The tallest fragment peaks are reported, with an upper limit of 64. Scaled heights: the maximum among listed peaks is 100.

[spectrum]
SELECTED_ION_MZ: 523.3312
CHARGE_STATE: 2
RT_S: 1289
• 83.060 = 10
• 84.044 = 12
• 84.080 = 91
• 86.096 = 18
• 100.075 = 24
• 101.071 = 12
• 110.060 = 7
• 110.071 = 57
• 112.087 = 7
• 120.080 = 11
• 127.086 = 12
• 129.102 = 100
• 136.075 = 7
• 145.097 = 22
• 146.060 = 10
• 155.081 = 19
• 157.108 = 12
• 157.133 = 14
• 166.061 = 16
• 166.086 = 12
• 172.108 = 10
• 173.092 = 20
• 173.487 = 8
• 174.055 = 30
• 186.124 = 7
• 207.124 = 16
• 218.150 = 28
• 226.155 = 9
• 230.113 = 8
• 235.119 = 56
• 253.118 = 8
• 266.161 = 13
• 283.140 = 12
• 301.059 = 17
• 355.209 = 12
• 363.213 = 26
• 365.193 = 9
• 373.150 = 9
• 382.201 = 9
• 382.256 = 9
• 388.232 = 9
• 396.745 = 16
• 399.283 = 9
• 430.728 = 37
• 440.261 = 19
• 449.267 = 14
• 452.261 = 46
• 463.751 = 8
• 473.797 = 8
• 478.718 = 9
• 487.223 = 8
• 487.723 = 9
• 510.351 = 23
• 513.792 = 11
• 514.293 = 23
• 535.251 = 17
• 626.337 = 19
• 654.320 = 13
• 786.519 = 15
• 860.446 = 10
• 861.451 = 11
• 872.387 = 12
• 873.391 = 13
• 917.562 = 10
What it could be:
* KMKGKNKLV: low
Peak assignments: 84.080 -> K-NH3 immonium, 86.096 -> L/I immonium, 100.075 -> y1-H2O, 388.232 -> b3, 786.519 -> y7, 917.562 -> y8

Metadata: The sample originates from Homo sapiens. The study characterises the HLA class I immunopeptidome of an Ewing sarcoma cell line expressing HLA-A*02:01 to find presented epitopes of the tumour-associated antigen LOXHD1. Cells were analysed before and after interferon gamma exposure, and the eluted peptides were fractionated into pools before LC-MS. Sample details: run type: fraction series; strain: SK-N-MC expressing HLA-A*02:01; material: cells; health: Ewing sarcoma; treatment: interferon gamma; dose: 100 IU/mL; time: 24 h; extract: HLA class I peptides (bb7.2 immunoprecipitation); fraction: 10. Protease treatment was omitted before the peptides were measured. For these measurements the instrument was Orbitrap Fusion and fragmentation was done by HCD.